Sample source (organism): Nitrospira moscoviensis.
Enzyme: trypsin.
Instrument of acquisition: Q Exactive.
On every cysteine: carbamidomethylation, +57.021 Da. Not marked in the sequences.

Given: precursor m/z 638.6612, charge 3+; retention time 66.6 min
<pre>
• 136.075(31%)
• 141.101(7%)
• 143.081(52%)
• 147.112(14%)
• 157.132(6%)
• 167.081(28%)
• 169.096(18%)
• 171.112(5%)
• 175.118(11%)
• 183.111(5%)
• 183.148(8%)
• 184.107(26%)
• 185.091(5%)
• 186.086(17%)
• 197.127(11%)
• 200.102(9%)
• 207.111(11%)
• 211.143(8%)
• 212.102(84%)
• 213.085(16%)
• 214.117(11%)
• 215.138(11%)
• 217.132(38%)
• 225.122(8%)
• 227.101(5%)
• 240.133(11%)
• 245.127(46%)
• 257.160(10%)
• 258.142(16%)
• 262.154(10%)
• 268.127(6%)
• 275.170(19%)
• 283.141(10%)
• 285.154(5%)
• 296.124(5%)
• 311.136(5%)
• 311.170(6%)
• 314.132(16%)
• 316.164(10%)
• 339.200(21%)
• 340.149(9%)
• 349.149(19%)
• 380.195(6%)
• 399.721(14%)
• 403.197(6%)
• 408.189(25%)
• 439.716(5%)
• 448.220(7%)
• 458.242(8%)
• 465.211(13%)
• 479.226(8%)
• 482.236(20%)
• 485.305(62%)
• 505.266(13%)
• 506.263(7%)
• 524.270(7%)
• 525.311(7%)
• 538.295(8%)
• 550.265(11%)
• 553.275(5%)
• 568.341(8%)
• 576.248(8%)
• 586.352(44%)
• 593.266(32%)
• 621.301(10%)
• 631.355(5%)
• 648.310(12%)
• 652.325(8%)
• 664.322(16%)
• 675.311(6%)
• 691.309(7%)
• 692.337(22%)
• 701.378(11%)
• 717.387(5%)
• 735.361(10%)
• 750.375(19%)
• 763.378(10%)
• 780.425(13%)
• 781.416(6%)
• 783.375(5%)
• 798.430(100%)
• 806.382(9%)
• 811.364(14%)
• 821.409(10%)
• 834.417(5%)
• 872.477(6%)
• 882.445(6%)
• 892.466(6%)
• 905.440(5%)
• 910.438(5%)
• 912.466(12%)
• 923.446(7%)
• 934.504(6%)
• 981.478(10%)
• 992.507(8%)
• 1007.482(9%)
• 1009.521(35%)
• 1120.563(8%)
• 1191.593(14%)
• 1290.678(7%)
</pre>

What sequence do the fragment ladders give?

Neutral precursor mass: 1912.962 Da, from m/z 638.6612 at charge 3+.

Take water plus a proton (19.018) as the start and read the y series from the C-terminus:
y1 147.112: +128.094 = K
y2 275.170: +128.058 = Q
y4 485.305: +210.135 = a gap consistent with L/I + P
y5 586.352: +101.047 = T
y6 701.378: +115.026 = D
y7 798.430: +97.052 = P
y8 912.466: +114.036 = N
y9 1009.521: +97.055 = P
From the final y ion to the full peptide (MH+): 904.45 = a gap, not read here

b series, read from the N-terminus, beginning at a proton (1.007):
b2 143.081: +142.074 = a gap consistent with A + A
b3 214.117: +71.036 = A
b4 311.170: +97.053 = P
b5 458.242: +147.072 = F
b6 621.301: +163.059 = Y
b8 806.382: +185.081 = a gap consistent with A + N, or G + Q
b9 905.440: +99.058 = V

Together the steps give (142.074 Da)APFY(185.081 Da)VPNPDT(210.135 Da)QK, with each open stretch written as its mass.

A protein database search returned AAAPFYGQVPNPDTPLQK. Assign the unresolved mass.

The gap of 142.074 is AA, calculated 142.074.
The gap of 185.081 is GQ, calculated 185.080.
The gap of 210.135 is PL, calculated 210.137.
The whole peptide comes to 1912.968 Da, against 1912.962 measured.

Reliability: 99%
Peak annotations: Imm-Y (136.075) | b2+ (143.081) | y1+ (147.112) | b3+ (214.117) | int(AAP) (240.133) | y2-H2O+ (257.160) | y2-NH3+ (258.142) | y2+ (275.170) | int(GQV) (285.154) | int(PDT-H2O) (296.124) | b4+ (311.170) | int(PDT) (314.132) | int(APF) (316.164) | int(PLQ) (339.200) | int(YGQ) (349.149) | y7++ (399.721) | int(PFY) (408.189) | b5+ (458.242) | int(PFYG) (465.211) | int(APFY) (479.226) | y4+ (485.305) | y9++ (505.266) | int(PDTPL) (524.270) | y5-H2O+ (568.341) | y5+ (586.352) | int(PFYGQ) (593.266) | b6+ (621.301) | int(PDTPLQ) (652.325) | int(PFYGQV) (692.337) | y6+ (701.378) | y7-H2O+ (780.425) | y7+ (798.430) | b8+ (806.382) | b9+ (905.440) | y8+ (912.466) | y9-NH3+ (992.507) | y9+ (1009.521)